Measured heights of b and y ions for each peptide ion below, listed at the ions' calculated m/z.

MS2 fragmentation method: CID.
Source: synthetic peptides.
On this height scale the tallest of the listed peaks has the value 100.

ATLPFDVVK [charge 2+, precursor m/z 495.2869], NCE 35
704.398: 100 [y6]
409.245: 58 [y7++]
817.482: 21 [y7]
352.703: 10 [y6++]
173.092: 6 [b2]
286.176: 4 [b3]
459.768: 2 [y8++]
607.345: 2 [y5]
843.461: 2 [b8]
345.250: 1 [y3]

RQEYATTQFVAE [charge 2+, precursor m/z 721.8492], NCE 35
648.310: 100 [b5]
612.804: 87 [b10++]
563.270: 33 [b9++]
1224.601: 26 [b10]
978.464: 17 [b8]
1125.532: 14 [b9]
694.341: 9 [y6]
577.273: 8 [b4]
465.234: 7 [y4]
749.358: 7 [b6]
219.098: 6 [y2]
850.405: 6 [b7]
593.293: 5 [y5]
795.388: 5 [y7]
318.166: 3 [y3]
414.210: 3 [b3]
866.425: 3 [y8]
1029.489: 2 [y9]
489.736: 1 [b8++]
1295.638: 1 [b11]

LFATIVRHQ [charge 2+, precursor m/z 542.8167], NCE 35
412.741: 100 [y7++]
824.474: 100 [y7]
753.437: 69 [y6]
652.389: 59 [y5]
440.236: 49 [y3]
261.160: 41 [b2]
486.275: 41 [y8++]
801.498: 37 [b7]
938.557: 34 [b8]
284.135: 25 [y2]
377.222: 24 [y6++]
433.245: 24 [b4]
469.782: 22 [b8++]
332.197: 20 [b3]
645.397: 7 [b6]
270.156: 6 [y4++]
326.698: 6 [y5++]
401.253: 3 [b7++]
539.305: 3 [y4]
971.542: 3 [y8]

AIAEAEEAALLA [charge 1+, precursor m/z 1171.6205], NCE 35
1082.573: 100 [b11]
969.489: 70 [b10]
856.405: 18 [b9]
785.368: 5 [b8]
714.330: 1 [b7]

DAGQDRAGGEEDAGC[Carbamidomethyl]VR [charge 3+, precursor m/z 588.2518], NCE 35
788.842: 100 [y15++]
491.239: 76 [y4]
636.758: 62 [b13++]
543.726: 60 [b11++]
677.304: 48 [y6]
696.302: 45 [y13++]
562.277: 38 [y5]
601.239: 30 [b12++]
806.346: 19 [y7]
479.205: 17 [b10++]
760.331: 16 [y14++]
771.338: 13 [b8]
638.789: 12 [y12++]
434.218: 10 [y3]
957.402: 10 [b10]
714.317: 9 [b7]
525.219: 8 [y10++]
665.269: 8 [b14++]
487.178: 7 [b5]
560.738: 7 [y11++]
643.279: 7 [b6]
794.818: 7 [b16++]
187.071: 6 [b2]
372.151: 6 [b4]
745.284: 6 [b15++]
274.187: 5 [y2]
403.677: 5 [y7++]
828.359: 5 [b9]
244.093: 4 [b3]
386.173: 4 [b8++]
281.642: 3 [y5++]
468.198: 3 [y8++]
496.709: 3 [y9++]
175.119: 2 [y1]
339.155: 2 [y6++]
414.683: 2 [b9++]
992.410: 2 [y9]
1086.445: 2 [b11]
357.662: 1 [b7++]
935.389: 1 [y8]

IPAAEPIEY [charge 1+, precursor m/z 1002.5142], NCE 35
821.440: 100 [b8]
521.261: 95 [y4]
482.261: 79 [b5]
692.398: 40 [b7]
889.430: 29 [y8]
579.314: 20 [b6]
650.303: 9 [y5]
721.340: 5 [y6]
311.124: 4 [y2]
353.218: 4 [b4]
424.208: 2 [y3]
792.377: 2 [y7]

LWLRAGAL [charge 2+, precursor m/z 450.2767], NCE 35
600.383: 100 [y6]
300.171: 48 [b2]
487.299: 12 [y5]
768.452: 11 [b7]
384.729: 8 [b7++]
569.356: 6 [b4]
786.462: 6 [y7]
393.735: 5 [y7++]
413.255: 4 [b3]
331.198: 3 [y4]
697.414: 3 [b6]
132.102: 2 [y1]
203.139: 2 [y2]
640.393: 2 [b5]

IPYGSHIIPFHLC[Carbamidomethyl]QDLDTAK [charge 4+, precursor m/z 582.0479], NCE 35
722.848: 100 [y12++]
779.390: 39 [y13++]
441.248: 22 [b8++]
651.328: 17 [y17+++]
655.320: 17 [b6]
328.164: 11 [b6++]
384.706: 11 [b7++]
482.234: 11 [y12+++]
532.258: 11 [y9++]
631.838: 11 [b11++]
669.665: 11 [b17+++]
768.404: 11 [b7]
835.932: 11 [y14++]
319.198: 6 [y3]
547.309: 6 [y5]

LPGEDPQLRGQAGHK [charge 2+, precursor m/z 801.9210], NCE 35
1091.607: 100 [y10]
728.868: 62 [b14++]
546.307: 59 [y10++]
512.235: 55 [b5]
737.346: 37 [b7]
696.853: 35 [y13++]
745.379: 29 [y14++]
603.821: 12 [y11++]
397.208: 9 [b4]
597.310: 8 [y6]
753.411: 6 [y7]
1206.634: 6 [y11]
1319.670: 6 [b13]
1006.532: 5 [b9]
1191.612: 5 [b11]
1262.649: 5 [b12]
284.172: 4 [y2]
668.342: 4 [y12++]
1392.698: 4 [y13]
341.193: 3 [y3]
412.230: 3 [y4]
660.339: 3 [b13++]
850.430: 3 [b8]
866.495: 3 [y8]
1456.729: 3 [b14]
540.289: 2 [y5]
596.309: 2 [b11++]
609.288: 2 [b6]
631.828: 1 [b12++]
994.554: 1 [y9]
1063.553: 1 [b10]

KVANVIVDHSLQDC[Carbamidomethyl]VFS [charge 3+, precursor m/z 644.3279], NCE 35
839.933: 100 [b15++]
625.403: 34 [b6]
913.467: 21 [b16++]
627.244: 10 [y5]
790.398: 9 [b14++]
253.118: 7 [y2]
588.840: 5 [b11++]
710.332: 5 [y12++]
901.941: 5 [y16++]
512.217: 3 [y4]
604.256: 3 [y10++]
816.888: 3 [y14++]
532.298: 2 [b10++]
652.870: 2 [b12++]
852.406: 2 [y15++]
488.782: 1 [b9++]
546.743: 1 [y9++]

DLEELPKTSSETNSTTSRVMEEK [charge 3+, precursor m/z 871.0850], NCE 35
1006.484: 100 [y18++]
1168.550: 15 [b21++]
1127.547: 11 [y20++]
843.386: 10 [y15++]
1233.071: 10 [b22++]
487.203: 8 [b4]
1063.026: 8 [y19++]
957.957: 6 [y17++]
988.974: 6 [b18++]
600.288: 5 [b5]
816.884: 5 [b15++]
893.910: 5 [y16++]
979.488: 5 [y8]
1167.567: 5 [y10]
756.354: 4 [y13++]
766.360: 4 [b14++]
799.870: 4 [y14++]
665.822: 3 [b12++]
1038.508: 3 [b19++]
1080.535: 3 [y9]
1192.068: 3 [y21++]
276.155: 2 [y2]
358.161: 2 [b3]
536.238: 2 [y4]
584.287: 2 [y10++]
615.298: 2 [b11++]
635.307: 2 [y5]
691.833: 2 [y12++]
878.440: 2 [y7]
926.483: 2 [b8]
1100.547: 2 [b10]
1104.028: 2 [b20++]
1229.590: 2 [b11]
1281.610: 2 [y11]
1330.637: 2 [b12]
405.198: 1 [y3]
550.777: 1 [b10++]
641.309: 1 [y11++]
697.340: 1 [b6]
791.408: 1 [y6]

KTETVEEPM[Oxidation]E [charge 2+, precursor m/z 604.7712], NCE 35
817.394: 100 [b7]
392.149: 90 [y3]
559.309: 51 [b5]
688.351: 47 [b6]
531.245: 45 [b9++]
521.191: 22 [y4]
1061.482: 22 [b9]
650.234: 20 [y5]
295.096: 10 [y2]
749.302: 7 [y6]
457.727: 6 [b8++]
460.240: 6 [b4]
850.350: 6 [y7]
914.447: 5 [b8]
359.193: 3 [b3]
979.392: 2 [y8]
1080.440: 2 [y9]

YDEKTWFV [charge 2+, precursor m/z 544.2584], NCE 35
485.719: 100 [b7++]
970.430: 82 [b7]
809.419: 65 [y6]
823.362: 48 [b6]
265.155: 34 [y2]
279.098: 33 [b2]
536.235: 23 [b4]
680.377: 18 [y5]
462.727: 17 [y7++]
924.446: 14 [y7]
408.140: 13 [b3]
637.283: 10 [b5]
451.234: 6 [y3]
412.185: 4 [b6++]
552.282: 2 [y4]
405.213: 1 [y6++]